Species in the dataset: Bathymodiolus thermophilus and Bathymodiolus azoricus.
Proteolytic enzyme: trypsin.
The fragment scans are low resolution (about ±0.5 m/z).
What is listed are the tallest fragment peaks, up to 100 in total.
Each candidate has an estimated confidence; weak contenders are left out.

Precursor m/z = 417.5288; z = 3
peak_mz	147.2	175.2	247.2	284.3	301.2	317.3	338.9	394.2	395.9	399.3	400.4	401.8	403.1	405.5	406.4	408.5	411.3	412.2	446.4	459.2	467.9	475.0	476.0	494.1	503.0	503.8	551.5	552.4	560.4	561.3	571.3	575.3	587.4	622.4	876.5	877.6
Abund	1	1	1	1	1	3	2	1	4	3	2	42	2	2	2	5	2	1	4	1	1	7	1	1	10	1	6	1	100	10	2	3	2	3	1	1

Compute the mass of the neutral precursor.
Evaluating 3 × (m/z − 1.00728) gives 1249.565 Da.

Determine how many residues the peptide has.
Length: 10 residues.

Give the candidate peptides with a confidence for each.
MDKWDEEAVK (confident)

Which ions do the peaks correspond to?
y9++ 560.4; y8++ 503.0; y9-H2O++ 551.5; y4 446.4; y3 317.3; y5 575.3; b5++ 338.9; b6++ 403.1; y7 876.5

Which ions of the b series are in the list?
b5 and b6.

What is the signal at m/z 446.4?
The m/z 446.4 peak is y4, meaning the last 4 residues (EAVK), charge 1+.

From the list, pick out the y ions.
y3, y4, y5, y7, y8 and y9.